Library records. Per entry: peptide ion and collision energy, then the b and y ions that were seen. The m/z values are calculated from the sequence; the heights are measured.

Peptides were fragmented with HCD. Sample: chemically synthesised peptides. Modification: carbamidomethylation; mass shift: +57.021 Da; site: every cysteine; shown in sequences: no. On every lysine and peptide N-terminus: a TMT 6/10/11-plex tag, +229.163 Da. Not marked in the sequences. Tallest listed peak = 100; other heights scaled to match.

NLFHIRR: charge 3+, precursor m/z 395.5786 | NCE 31
166.114 2 y2++
175.119 100 y1
222.656 7 y3++
291.185 14 y4++
331.220 8 y2
344.213 43 b1
364.719 7 y5++
371.216 24 b4++
421.261 7 y6++
427.758 2 b5++
444.304 13 y3
457.297 81 b2
505.809 28 b6++
581.363 9 y4
604.366 70 b3
728.431 2 y5
741.424 14 b4
854.509 5 b5

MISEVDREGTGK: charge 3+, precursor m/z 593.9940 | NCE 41
361.211 86 b1
376.276 96 y1
433.297 71 y2
438.759 74 y6++
474.295 49 b2
496.272 5 y7++
530.787 18 b7++
534.345 29 y3
545.806 16 y8++
561.327 37 b3
591.366 80 y4
653.844 9 y10++
690.369 100 b4
710.386 26 y11++
720.409 57 y5
789.438 22 b5
904.465 43 b6
1306.680 5 y10

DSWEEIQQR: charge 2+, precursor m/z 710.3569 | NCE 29
175.119 42 y1
303.178 5 y2
345.197 59 b1
431.236 4 y3
432.229 18 b2
544.320 67 y4
618.308 8 b3
673.363 45 y5
747.351 57 b4
802.405 19 y6
876.394 100 b5
988.485 27 y7
989.478 69 b6
1075.517 71 y8
1117.536 40 b7
1245.595 32 b8

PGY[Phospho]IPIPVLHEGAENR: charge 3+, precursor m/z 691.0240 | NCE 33
175.119 3 y1
289.162 10 y2
384.244 2 b2
406.686 24 y7++
418.204 1 y3
463.228 19 y8++
489.242 1 y4
512.762 3 y9++
546.263 20 y5
561.289 100 y10++
627.274 14 b3
666.357 2 y12++
675.306 24 y6
698.883 4 b10++
740.358 64 b4
763.404 3 b11++
791.915 1 b12++
812.365 27 y7
837.411 5 b5
891.955 2 b14++
925.449 16 y8
950.495 57 b6
1024.517 5 y9
1121.570 31 y10
1146.616 4 b8
1259.700 4 b9
1331.707 1 y12